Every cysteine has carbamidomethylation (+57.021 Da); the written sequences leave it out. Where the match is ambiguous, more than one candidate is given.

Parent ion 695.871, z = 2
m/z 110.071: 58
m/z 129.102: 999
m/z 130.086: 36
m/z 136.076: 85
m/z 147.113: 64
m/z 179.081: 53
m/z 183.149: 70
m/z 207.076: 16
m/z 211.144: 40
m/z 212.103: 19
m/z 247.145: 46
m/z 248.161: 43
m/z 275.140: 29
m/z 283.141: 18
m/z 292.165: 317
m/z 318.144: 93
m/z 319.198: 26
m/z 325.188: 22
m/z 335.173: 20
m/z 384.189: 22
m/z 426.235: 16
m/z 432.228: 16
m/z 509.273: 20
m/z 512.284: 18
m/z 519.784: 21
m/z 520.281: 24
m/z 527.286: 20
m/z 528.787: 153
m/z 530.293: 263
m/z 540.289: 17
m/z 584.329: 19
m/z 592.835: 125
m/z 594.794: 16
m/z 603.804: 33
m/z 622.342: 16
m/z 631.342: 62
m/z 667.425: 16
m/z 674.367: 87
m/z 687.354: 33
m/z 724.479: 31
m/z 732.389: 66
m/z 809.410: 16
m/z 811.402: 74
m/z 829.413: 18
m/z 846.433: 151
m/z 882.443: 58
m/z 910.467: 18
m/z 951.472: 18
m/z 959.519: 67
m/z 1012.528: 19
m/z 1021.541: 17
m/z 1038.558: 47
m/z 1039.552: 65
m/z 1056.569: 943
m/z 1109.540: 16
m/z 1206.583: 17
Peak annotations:
y(1)-H2O: 129.10
y(10): 1056.57
y(5): 530.29
y(10)(2+): 528.79
y(8): 846.43
y(11)(2+): 592.84
b(2)-NH3: 318.14
imm Y: 136.08
internal PL-CO: 183.15
y(9): 959.52
y(7): 732.39
y(1): 147.11
y(6): 631.34
a(1): 179.08
y(10)-H2O: 1038.56
y(2): 248.16
internal PL: 211.14
y(1)-NH3: 130.09
precursor-NH3(2+): 687.35
y(3): 319.20
y(10)-H2O(2+) 13C: 520.28
internal PLN: 325.19
internal TPNA: 384.19
y(10)-H2O(2+): 519.78
internal PLNTT: 527.29
b(2): 335.17
internal PN: 212.10
y(5)-H2O: 512.28
internal PNA: 283.14
y(8)-NH3: 829.41
b(1): 207.08
b(3): 432.23
internal PLNT: 426.24
Call: (carb)-YKPLNTTPNATK
Match probability: 99%
Molecular formula: C61H99N17O20
Bond coverage: 10 of 11
Species: Homo sapiens
Precursor neutral mass: 1389.727 Da

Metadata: The sample was sourced from Homo sapiens. Protease: trypsin. Acquired with HCD fragmentation.